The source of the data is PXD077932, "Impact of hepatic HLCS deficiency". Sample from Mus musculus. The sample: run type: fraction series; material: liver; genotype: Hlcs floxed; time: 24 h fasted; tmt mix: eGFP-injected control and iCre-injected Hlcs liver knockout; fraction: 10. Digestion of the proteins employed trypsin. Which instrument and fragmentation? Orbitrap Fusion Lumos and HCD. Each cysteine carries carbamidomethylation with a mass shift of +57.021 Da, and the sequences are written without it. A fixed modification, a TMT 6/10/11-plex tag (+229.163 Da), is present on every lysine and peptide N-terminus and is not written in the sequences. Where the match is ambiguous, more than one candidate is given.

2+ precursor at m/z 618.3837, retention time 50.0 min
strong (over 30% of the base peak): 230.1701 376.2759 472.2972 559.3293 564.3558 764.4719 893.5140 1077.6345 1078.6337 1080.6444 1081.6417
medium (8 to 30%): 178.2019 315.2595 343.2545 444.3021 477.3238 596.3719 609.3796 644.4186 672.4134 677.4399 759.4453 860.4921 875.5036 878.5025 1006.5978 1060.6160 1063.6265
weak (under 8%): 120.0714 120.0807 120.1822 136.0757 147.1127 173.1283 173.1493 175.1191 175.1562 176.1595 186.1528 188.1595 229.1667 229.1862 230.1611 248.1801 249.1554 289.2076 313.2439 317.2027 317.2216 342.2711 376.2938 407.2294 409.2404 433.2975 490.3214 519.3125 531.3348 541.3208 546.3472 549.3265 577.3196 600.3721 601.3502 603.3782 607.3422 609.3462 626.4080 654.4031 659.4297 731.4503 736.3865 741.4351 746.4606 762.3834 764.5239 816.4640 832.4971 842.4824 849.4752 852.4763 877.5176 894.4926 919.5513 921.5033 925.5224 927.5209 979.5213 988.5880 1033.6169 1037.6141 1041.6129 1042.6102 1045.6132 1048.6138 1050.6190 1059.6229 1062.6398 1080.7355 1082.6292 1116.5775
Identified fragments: 230.1701 [intact tag]; 315.2595 [a_1]; 343.2545 [b_1]; 376.2759 [y_1]; 444.3021 [a_2]; 472.2972 [b_2]; 477.3238 [y_2]; 531.3348 [a_3]; 541.3208 [b_3-H2O]; 546.3472 [y_3-H2O]; 559.3293 [b_3]; 564.3558 [y_3]; 609.3796 [parent-H2O^2]; 644.4186 [a_4]; 654.4031 [b_4-H2O]; 659.4297 [y_4-H2O]; 672.4134 [b_4]; 677.4399 [y_4]; 731.4503 [a_5]; 741.4351 [b_5-H2O]; 746.4606 [y_5-H2O]; 759.4453 [b_5]; 764.4719 [y_5]; 832.4971 [a_6]; 842.4824 [b_6-H2O]; 860.4921 [b_6]; 875.5036 [y_6-H2O]; 893.5140 [y_6]
Suggested sequence: LESLSTK
Certainty: near certain
Modifications: only the fixed ones; Mass error: -0.8 ppm; Intensity explained: 52%; Protein: Perilipin-2 (Plin2, P43883); Residues: 218-224; Neutral mass: 1234.753 Da; Order not fixed by the main ion series: none